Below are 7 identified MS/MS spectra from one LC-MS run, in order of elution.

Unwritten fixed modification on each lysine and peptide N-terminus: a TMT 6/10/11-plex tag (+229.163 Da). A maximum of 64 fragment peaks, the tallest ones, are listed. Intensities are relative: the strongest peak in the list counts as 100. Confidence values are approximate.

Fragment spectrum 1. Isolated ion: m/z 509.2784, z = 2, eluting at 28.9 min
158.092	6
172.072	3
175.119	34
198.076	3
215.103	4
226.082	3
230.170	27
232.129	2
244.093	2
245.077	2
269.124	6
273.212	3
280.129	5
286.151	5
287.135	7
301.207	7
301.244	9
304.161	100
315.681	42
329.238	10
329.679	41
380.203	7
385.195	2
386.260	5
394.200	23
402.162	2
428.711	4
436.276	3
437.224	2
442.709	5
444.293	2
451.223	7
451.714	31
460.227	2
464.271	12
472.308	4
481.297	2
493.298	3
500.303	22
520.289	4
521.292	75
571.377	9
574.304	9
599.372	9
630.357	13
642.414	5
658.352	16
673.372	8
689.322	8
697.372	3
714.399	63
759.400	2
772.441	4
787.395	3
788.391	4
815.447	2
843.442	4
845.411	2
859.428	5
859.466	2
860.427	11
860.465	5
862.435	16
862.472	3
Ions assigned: 158.092 y1-NH3; 175.119 y1; 230.170 cleaved tag; 286.151 y2-H2O; 287.135 y2-NH3; 301.244 a1; 304.161 y2; 329.238 b1; 386.260 b2; 402.162 y3-NH3; 472.308 a3; 500.303 b3; 571.377 a4; 599.372 b4; 689.322 y6; 697.372 b5-NH3; 714.399 b5; 815.447 a6; 843.442 b6
Ranking: {"VGNVDER": 0.99}
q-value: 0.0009

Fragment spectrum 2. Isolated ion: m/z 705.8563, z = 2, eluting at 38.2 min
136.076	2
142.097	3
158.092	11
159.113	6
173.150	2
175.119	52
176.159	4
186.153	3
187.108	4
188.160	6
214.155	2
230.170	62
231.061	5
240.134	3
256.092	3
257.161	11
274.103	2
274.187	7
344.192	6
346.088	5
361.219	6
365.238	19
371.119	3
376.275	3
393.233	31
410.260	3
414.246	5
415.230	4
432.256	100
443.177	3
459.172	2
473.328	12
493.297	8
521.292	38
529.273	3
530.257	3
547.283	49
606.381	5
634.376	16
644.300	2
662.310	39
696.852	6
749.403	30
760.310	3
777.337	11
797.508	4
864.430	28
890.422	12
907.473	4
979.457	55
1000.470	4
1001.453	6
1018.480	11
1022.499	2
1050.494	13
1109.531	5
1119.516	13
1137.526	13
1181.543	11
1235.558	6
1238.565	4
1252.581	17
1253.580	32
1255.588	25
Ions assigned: 136.076 imm(Y); 158.092 y1-NH3; 159.113 internal-SV-CO; 175.119 y1; 187.108 internal-SV; 230.170 cleaved tag; 231.061 internal-DD; 256.092 internal-DAS-H2O; 257.161 y2-NH3; 274.103 internal-DAS; 274.187 y2; 344.192 y3-NH3; 346.088 internal-DDD; 361.219 y3; 365.238 a1; 393.233 b1; 414.246 y4-H2O; 415.230 y4-NH3; 432.256 y4; 459.172 internal-LDDD; 493.297 a2; 521.292 b2; 529.273 y5-H2O; 530.257 y5-NH3; 547.283 y5; 606.381 a3; 634.376 b3; 644.300 y6-H2O; 662.310 y6; 696.852 prec-H2O²⁺; 749.403 b4; 760.310 y7-NH3; 777.337 y7; 864.430 b5; 890.422 y8; 979.457 b6; 1000.470 y9-H2O; 1001.453 y9-NH3; 1018.480 y9; 1022.499 a7; 1050.494 b7; 1109.531 a8; 1119.516 b8-H2O; 1137.526 b8
Ranking: {"YQLDDDASVR": 0.99}
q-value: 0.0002; Organism: Drosophila melanogaster

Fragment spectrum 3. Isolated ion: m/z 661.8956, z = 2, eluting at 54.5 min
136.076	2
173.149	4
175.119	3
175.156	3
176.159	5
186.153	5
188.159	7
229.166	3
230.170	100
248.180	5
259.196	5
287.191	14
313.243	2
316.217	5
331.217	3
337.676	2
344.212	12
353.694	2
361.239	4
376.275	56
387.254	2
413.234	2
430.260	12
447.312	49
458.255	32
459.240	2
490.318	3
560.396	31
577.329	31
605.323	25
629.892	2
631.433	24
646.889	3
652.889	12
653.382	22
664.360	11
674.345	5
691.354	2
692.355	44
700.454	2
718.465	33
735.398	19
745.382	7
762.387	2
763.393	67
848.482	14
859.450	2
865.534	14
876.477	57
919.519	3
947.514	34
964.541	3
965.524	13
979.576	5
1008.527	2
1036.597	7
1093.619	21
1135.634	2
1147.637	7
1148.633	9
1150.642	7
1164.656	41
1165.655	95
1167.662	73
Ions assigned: 230.170 cleaved tag; 259.196 a1; 287.191 b1; 316.217 y4²⁺; 344.212 b2; 376.275 y1; 430.260 a3; 447.312 y2; 458.255 b3; 560.396 y3; 577.329 a4; 605.323 b4; 631.433 y4; 652.889 prec-H2O²⁺; 653.382 prec-NH3²⁺; 664.360 a5; 674.345 b5-H2O; 692.355 b5; 700.454 y5-H2O; 718.465 y5; 735.398 a6; 745.382 b6-H2O; 763.393 b6; 848.482 a7; 859.450 b7-NH3; 865.534 y6; 876.477 b7; 919.519 a8; 947.514 b8; 979.576 y7; 1036.597 y8
Ranking: {"GGNFSALAK": 0.99}
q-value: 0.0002; Organism: Drosophila melanogaster

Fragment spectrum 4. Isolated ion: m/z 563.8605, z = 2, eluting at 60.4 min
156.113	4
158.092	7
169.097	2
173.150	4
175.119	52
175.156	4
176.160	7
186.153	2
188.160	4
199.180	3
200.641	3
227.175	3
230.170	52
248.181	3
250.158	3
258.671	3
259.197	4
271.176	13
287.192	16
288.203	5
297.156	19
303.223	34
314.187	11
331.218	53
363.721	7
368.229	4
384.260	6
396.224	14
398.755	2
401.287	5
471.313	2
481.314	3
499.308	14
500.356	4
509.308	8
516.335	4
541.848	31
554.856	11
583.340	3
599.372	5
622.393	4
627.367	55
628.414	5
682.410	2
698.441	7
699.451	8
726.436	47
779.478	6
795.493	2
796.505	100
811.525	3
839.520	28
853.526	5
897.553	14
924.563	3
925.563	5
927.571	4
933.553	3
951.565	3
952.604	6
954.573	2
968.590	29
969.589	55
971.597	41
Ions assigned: 158.092 y1-NH3; 169.097 internal-PA; 175.119 y1; 199.180 internal-LL-CO; 227.175 internal-LL; 230.170 cleaved tag; 271.176 y2-NH3; 288.203 y2; 297.156 internal-PAQ; 303.223 a1; 331.218 b1; 384.260 y3-NH3; 396.224 internal-PAQV; 398.755 y7²⁺; 401.287 y3; 471.313 a3; 499.308 b3; 500.356 y4; 509.308 internal-PAQVL; 554.856 prec-H2O²⁺; 599.372 a4; 622.393 internal-PAQVLL; 627.367 b4; 628.414 y5; 698.441 a5; 699.451 y6; 726.436 b5; 779.478 y7-NH3; 796.505 y7; 811.525 a6; 839.520 b6; 952.604 b7
Ranking: {"TPAQVLLR": 0.99}
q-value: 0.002; Organism: Drosophila melanogaster

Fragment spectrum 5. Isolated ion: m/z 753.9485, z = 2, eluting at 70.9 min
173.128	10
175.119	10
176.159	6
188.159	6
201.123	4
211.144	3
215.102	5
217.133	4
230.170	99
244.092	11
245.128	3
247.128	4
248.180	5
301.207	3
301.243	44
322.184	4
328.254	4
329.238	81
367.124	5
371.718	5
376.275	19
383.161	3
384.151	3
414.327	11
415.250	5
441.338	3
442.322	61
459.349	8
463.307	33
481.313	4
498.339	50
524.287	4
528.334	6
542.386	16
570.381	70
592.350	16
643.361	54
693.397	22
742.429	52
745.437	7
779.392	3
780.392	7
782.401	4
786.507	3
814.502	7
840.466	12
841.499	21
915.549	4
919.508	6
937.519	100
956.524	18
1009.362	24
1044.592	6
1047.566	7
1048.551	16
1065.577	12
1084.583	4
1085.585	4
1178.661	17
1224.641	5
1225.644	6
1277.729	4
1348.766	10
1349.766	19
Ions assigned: 217.133 internal-PF-CO; 230.170 cleaved tag; 245.128 internal-PF; 301.243 a1; 329.238 b1; 376.275 y1; 414.327 a2; 442.322 b2; 463.307 y2; 524.287 y7-H2O²⁺; 542.386 a3; 570.381 b3; 592.350 y3; 693.397 y4; 745.437 prec-NH3²⁺; 786.507 a5; 814.502 b5; 840.466 y5; 915.549 b6; 919.508 y6-H2O; 937.519 y6; 1044.592 b7; 1047.566 y7-H2O; 1048.551 y7-NH3; 1065.577 y7; 1178.661 y8
Ranking: {"VIQPFTESK": 0.99}
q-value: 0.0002

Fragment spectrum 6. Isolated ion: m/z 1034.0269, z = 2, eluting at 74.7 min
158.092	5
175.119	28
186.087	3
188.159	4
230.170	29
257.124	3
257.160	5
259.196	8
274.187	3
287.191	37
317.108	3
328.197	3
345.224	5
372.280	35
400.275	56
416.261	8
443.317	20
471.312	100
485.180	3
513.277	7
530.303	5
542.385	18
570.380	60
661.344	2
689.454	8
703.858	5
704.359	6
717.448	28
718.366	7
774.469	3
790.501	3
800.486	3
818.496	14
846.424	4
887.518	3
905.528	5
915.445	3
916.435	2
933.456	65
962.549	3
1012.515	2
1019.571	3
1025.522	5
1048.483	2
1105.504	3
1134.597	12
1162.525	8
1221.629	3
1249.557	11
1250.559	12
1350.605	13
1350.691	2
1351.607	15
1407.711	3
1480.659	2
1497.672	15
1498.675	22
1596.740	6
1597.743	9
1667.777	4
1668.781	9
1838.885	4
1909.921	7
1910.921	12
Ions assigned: 158.092 y1-NH3; 175.119 y1; 186.087 internal-QG; 230.170 cleaved tag; 257.124 internal-NAA; 257.160 y2-NH3; 259.196 a1; 274.187 y2; 287.191 b1; 317.108 internal-SGGD; 328.197 y3-NH3; 345.224 y3; 372.280 a2; 400.275 b2; 416.261 y4; 443.317 a3; 471.312 b3; 513.277 y5-NH3; 530.303 y5; 542.385 a4; 570.380 b4; 661.344 y6; 689.454 a5; 717.448 b5; 718.366 y7; 790.501 a6; 800.486 b6-H2O; 818.496 b6; 846.424 y8; 887.518 b7-H2O; 905.528 b7; 915.445 y9-H2O; 916.435 y9-NH3; 933.456 y9; 962.549 b8; 1019.571 b9; 1025.522 prec-NH3²⁺; 1048.483 y10; 1105.504 y11; 1134.597 b10; 1162.525 y12; 1221.629 b11; 1249.557 y13; 1250.559 y13 13C; 1350.605 y14; 1351.607 y14 13C; 1497.672 y15; 1498.675 y15 13C; 1596.740 y16; 1597.743 y16 13C; 1667.777 y17
Ranking: {"GLAVFTSGGDSQGMNAAVR": 0.99}
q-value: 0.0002

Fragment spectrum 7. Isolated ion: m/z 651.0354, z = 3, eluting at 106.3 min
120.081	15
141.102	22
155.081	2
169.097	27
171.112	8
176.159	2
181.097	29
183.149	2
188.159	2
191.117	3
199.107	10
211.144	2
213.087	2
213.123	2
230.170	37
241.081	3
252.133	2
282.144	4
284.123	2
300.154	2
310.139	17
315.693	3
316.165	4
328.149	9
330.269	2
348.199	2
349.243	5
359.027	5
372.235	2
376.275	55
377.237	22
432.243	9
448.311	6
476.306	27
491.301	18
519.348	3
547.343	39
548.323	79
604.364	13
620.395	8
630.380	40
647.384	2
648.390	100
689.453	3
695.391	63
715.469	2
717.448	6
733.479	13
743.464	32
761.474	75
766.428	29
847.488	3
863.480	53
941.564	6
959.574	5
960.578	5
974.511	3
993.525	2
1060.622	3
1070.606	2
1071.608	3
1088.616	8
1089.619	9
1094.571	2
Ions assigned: 120.081 imm(F); 141.102 internal-PA-CO; 169.097 internal-PA; 171.112 internal-VA; 181.097 internal-PT-H2O; 183.149 internal-LP-CO; 199.107 internal-PT; 211.144 internal-LP; 230.170 cleaved tag; 310.139 internal-PTE-H2O; 316.165 internal-PAF; 328.149 internal-PTE; 348.199 y4²⁺; 349.243 a1; 376.275 y1; 377.237 b1; 432.243 y6²⁺; 448.311 a2; 476.306 b2; 491.301 y2; 519.348 a3; 547.343 b3; 548.323 y3; 620.395 a4; 630.380 b4-H2O; 648.390 b4; 695.391 y4; 733.479 a5; 743.464 b5-H2O; 761.474 b5; 766.428 y5; 863.480 y6; 941.564 b7-H2O; 959.574 b7; 960.578 b7 13C; 974.511 y7-H2O; 1060.622 a8; 1070.606 b8-H2O; 1071.608 b8-H2O 13C; 1088.616 b8; 1089.619 b8 13C
Ranking: {"FVATLPTEPAFGDK": 0.99}
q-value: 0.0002

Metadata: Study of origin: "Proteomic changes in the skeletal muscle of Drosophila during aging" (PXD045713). Sampled organism(s): Drosophila melanogaster. The study asks how the skeletal muscle proteome of Drosophila changes with age, as part of work on the ubiquitin-conjugating enzyme UBE2D/eff in proteostasis. Thoraces from young (1-week) and old (8-week) male w1118 flies (5 biological replicates each) were TMT-labelled, pooled and fractionated, so every run holds all samples. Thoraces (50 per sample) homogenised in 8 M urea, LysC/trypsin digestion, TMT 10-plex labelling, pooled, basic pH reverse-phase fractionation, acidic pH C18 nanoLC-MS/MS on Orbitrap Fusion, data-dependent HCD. Recorded for this sample: run type: fraction series; strain: w1118; material: thorax (skeletal muscle), male; mixed conditions: age 1 week and 8 weeks; fraction: 2. The digesting enzyme was trypsin. Spectra from Orbitrap Fusion, fragmentation method HCD.